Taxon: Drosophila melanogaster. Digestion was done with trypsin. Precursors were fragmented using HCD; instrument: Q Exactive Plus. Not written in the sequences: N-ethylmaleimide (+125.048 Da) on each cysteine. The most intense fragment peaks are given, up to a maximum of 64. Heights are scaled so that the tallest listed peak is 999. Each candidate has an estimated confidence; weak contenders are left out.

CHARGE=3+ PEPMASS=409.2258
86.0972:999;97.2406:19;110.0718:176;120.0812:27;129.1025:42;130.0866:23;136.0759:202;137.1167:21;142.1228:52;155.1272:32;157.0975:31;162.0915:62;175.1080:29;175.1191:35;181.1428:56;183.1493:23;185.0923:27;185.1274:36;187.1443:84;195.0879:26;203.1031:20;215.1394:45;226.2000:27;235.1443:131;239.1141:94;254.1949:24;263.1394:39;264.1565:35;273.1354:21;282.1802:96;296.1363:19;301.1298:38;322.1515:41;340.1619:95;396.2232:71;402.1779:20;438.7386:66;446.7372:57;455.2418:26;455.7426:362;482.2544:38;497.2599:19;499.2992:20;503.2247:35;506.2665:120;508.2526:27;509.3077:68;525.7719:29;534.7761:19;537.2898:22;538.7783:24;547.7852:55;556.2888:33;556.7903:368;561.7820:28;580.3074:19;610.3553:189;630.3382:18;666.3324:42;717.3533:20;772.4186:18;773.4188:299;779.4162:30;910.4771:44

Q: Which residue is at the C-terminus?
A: That is arginine (R).

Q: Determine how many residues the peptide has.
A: 10 residues long.

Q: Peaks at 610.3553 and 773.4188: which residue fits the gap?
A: The two peaks differ by 163.0635; this matches tyrosine (Y), residue mass 163.0633.

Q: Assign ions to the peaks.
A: 185.1274: y_1 +R(+10) | 282.1802: y_2 +P | 396.2232: y_3 +N | 509.3077: y_4 +L | 610.3553: y_5 +T | 773.4188: y_6 +Y | 910.4771: y_7 +H | 455.7426: y_7++ | 506.2665: y_8++ +T | 556.7903: y_9++ +T | 215.1394: b_2 +IT | 717.3533: b_6 | 446.7372: y_7-H2O++ | 497.2599: y_8-H2O++ | 547.7852: y_9-H2O++ | 187.1443: a_2 | 175.1080: internal TT-CO | 185.0923: internal TT-H2O | 203.1031: internal TT | 239.1141: internal TH | 273.1354: internal HY-CO | 301.1298: internal HY | 322.1515: internal TTH-H2O | 340.1619: internal TTH | 402.1779: internal THY | 503.2247: internal TTHY | 86.0972: imm. L/I | 110.0718: imm. H | 136.0759: imm. Y

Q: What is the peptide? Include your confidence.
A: ITTHYTLNPR(+10) (0.99)